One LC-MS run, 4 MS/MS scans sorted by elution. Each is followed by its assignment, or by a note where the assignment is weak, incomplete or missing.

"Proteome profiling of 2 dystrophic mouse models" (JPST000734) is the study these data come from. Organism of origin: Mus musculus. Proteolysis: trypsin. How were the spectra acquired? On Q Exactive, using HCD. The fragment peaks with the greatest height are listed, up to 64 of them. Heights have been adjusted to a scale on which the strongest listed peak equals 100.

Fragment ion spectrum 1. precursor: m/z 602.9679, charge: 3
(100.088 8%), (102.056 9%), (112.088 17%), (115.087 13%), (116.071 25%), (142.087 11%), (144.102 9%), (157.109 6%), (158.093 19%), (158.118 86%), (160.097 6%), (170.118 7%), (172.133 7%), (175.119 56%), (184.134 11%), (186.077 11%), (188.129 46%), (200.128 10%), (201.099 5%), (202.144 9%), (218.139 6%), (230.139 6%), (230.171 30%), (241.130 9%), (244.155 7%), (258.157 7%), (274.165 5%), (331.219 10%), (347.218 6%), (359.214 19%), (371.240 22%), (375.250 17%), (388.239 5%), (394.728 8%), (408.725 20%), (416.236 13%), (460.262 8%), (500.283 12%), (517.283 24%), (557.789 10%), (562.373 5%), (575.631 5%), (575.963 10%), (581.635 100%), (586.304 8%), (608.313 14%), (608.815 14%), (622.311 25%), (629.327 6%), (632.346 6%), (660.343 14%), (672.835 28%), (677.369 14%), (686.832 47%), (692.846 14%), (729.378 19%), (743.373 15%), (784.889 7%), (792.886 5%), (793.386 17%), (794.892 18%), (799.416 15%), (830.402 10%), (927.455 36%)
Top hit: [TMT6plex]-ETGE[Methyl]RPSNEEIM[Oxidation]R (confidence 90%)
Measured neutral mass: 1805.882 Da
Annotated peaks:
(100.088 8%) = ?, (102.056 9%) = immonium E, (112.088 17%) = immonium R-NH3, (115.087 13%) = ?, (116.071 25%) = ?, (142.087 11%) = ?, (144.102 9%) = ?, (157.109 6%) = y1-H2O, (158.093 19%) = y1-NH3, (158.118 86%) = ?, (160.097 6%) = ?, (170.118 7%) = ?, (172.133 7%) = ?, (175.119 56%) = y1, (184.134 11%) = ?, (186.077 11%) = ?, (188.129 46%) = ?, (200.128 10%) = ?, (201.099 5%) = ?, (202.144 9%) = ?, (218.139 6%) = ?, (230.139 6%) = ?, (230.171 30%) = whole tag, (241.130 9%) = ?, (244.155 7%) = ?, (258.157 7%) = y2-CH4SO, (274.165 5%) = ?, (331.219 10%) = a1, (347.218 6%) = ?, (359.214 19%) = b1, (371.240 22%) = y3-CH4SO, (375.250 17%) = ?, (388.239 5%) = ?, (394.728 8%) = ?, (408.725 20%) = b5++, (416.236 13%) = ?, (460.262 8%) = b2, (500.283 12%) = y4-CH4SO, (517.283 24%) = b3, (557.789 10%) = b8++, (562.373 5%) = ?, (575.631 5%) = ?, (575.963 10%) = ?, (581.635 100%) = p-CH4SO+++, (586.304 8%) = ?, (608.313 14%) = ?, (608.815 14%) = ?, (622.311 25%) = b9++, (629.327 6%) = y5-CH4SO, (632.346 6%) = a4, (660.343 14%) = b4, (672.835 28%) = ?, (677.369 14%) = ?, (686.832 47%) = b10++, (692.846 14%) = ?, (729.378 19%) = ?, (743.373 15%) = b11++, (784.889 7%) = ?, (792.886 5%) = ?, (793.386 17%) = ?, (794.892 18%) = ?, (799.416 15%) = b5-NH3, (830.402 10%) = y7-CH4SO, (927.455 36%) = y8-CH4SO

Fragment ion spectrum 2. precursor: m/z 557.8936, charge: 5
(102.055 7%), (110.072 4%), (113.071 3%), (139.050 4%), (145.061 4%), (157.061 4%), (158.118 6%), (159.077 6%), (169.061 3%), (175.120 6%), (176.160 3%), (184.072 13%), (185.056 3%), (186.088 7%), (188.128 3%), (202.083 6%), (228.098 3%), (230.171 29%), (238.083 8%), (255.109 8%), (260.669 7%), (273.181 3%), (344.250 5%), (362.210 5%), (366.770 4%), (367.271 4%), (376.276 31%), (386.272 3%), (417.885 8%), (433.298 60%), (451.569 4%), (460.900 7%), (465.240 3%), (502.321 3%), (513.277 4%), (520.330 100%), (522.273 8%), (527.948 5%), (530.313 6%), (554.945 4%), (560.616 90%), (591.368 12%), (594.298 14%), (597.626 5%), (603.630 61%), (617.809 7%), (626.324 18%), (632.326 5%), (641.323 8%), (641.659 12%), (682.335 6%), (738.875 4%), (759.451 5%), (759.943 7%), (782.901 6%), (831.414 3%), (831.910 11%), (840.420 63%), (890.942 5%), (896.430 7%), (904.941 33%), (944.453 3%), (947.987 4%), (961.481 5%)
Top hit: [TMT6plex]-RHAEQERDELADEIANSASGK[TMT6plex] as its M+1 isotope (confidence 99%)
Measured neutral mass: 2784.432 Da (M+1 peak)
Annotated peaks:
(102.055 7%) = immonium E, (110.072 4%) = immonium H, (113.071 3%) = ?, (139.050 4%) = ?, (145.061 4%) = int SG, (157.061 4%) = ?, (158.118 6%) = ?, (159.077 6%) = int SA, (169.061 3%) = ?, (175.120 6%) = ?, (176.160 3%) = ?, (184.072 13%) = int NS-H2O, (185.056 3%) = ?, (186.088 7%) = int AN, (188.128 3%) = ?, (202.083 6%) = int NS, (228.098 3%) = ?, (230.171 29%) = whole tag, (238.083 8%) = ?, (255.109 8%) = ?, (260.669 7%) = y3++, (273.181 3%) = ?, (344.250 5%) = ?, (362.210 5%) = b4++, (366.770 4%) = ?, (367.271 4%) = ?, (376.276 31%) = y1, (386.272 3%) = b1, (417.885 8%) = b8+++, (433.298 60%) = y2, (451.569 4%) = ?, (460.900 7%) = b9+++, (465.240 3%) = ?, (502.321 3%) = y3-H2O, (513.277 4%) = ?, (520.330 100%) = y3, (522.273 8%) = b11+++, (527.948 5%) = ?, (530.313 6%) = ?, (554.945 4%) = ?, (560.616 90%) = b12+++, (591.368 12%) = y4, (594.298 14%) = ?, (597.626 5%) = ?, (603.630 61%) = b13+++, (617.809 7%) = b8-NH3++, (626.324 18%) = b8++, (632.326 5%) = ?, (641.323 8%) = b14+++, (641.659 12%) = b14+++ M+1, (682.335 6%) = b9-NH3++, (738.875 4%) = b10-NH3++, (759.451 5%) = ?, (759.943 7%) = ?, (782.901 6%) = b11++, (831.414 3%) = b12-H2O++, (831.910 11%) = b12-NH3++, (840.420 63%) = b12++, (890.942 5%) = ?, (896.430 7%) = b13-NH3++, (904.941 33%) = b13++, (944.453 3%) = ?, (947.987 4%) = ?, (961.481 5%) = b14++

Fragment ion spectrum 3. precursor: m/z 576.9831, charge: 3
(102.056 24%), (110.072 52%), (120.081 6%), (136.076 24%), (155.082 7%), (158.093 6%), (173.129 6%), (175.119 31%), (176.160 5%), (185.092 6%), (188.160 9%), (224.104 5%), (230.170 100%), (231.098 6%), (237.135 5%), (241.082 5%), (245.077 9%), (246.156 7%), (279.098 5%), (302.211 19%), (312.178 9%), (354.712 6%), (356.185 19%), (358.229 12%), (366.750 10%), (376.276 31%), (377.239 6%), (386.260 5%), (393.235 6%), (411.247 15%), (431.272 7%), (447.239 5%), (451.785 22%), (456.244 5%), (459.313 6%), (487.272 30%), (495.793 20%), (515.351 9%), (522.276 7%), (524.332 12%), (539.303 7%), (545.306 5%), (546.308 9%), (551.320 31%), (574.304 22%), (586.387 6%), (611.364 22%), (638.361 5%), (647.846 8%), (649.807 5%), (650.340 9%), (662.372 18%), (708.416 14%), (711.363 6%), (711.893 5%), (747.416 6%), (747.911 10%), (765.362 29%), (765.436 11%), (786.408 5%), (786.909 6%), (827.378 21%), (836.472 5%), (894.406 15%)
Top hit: [TMT6plex]-YEW[Trp->Kynurenin]DVAEARK[TMT6plex] (confidence 90%)
Measured neutral mass: 1727.927 Da
Annotated peaks:
(102.056 24%) = immonium E, (110.072 52%) = ?, (120.081 6%) = ?, (136.076 24%) = immonium Y, (155.082 7%) = ?, (158.093 6%) = ?, (173.129 6%) = ?, (175.119 31%) = ?, (176.160 5%) = ?, (185.092 6%) = ?, (188.160 9%) = ?, (224.104 5%) = ?, (230.170 100%) = whole tag, (231.098 6%) = ?, (237.135 5%) = ?, (241.082 5%) = ?, (245.077 9%) = ?, (246.156 7%) = ?, (279.098 5%) = ?, (302.211 19%) = y3++, (312.178 9%) = ?, (354.712 6%) = ?, (356.185 19%) = ?, (358.229 12%) = ?, (366.750 10%) = ?, (376.276 31%) = y1, (377.239 6%) = ?, (386.260 5%) = ?, (393.235 6%) = b1, (411.247 15%) = ?, (431.272 7%) = ?, (447.239 5%) = ?, (451.785 22%) = y6++, (456.244 5%) = ?, (459.313 6%) = ?, (487.272 30%) = ?, (495.793 20%) = ?, (515.351 9%) = y2-NH3, (522.276 7%) = b2, (524.332 12%) = ?, (539.303 7%) = ?, (545.306 5%) = ?, (546.308 9%) = ?, (551.320 31%) = ?, (574.304 22%) = ?, (586.387 6%) = y3-NH3, (611.364 22%) = ?, (638.361 5%) = ?, (647.846 8%) = ?, (649.807 5%) = ?, (650.340 9%) = ?, (662.372 18%) = ?, (708.416 14%) = ?, (711.363 6%) = ?, (711.893 5%) = ?, (747.416 6%) = ?, (747.911 10%) = ?, (765.362 29%) = ?, (765.436 11%) = ?, (786.408 5%) = ?, (786.909 6%) = ?, (827.378 21%) = b4, (836.472 5%) = ?, (894.406 15%) = ?

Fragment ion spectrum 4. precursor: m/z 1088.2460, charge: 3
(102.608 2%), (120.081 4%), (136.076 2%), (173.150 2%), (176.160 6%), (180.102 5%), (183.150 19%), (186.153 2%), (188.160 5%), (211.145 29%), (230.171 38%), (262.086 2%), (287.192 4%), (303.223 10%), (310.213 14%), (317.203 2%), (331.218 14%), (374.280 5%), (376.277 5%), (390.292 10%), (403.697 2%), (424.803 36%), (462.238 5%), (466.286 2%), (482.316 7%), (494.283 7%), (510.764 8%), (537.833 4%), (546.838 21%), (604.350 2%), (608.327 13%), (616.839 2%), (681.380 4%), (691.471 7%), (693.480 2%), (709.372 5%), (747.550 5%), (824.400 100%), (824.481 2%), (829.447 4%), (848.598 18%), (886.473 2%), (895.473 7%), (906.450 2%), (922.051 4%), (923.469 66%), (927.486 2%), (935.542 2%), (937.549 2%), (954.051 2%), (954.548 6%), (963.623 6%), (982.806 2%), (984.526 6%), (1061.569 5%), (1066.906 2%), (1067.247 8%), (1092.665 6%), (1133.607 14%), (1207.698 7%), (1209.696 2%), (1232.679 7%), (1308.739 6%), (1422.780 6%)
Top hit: no confident match
Measured neutral mass: 3261.716 Da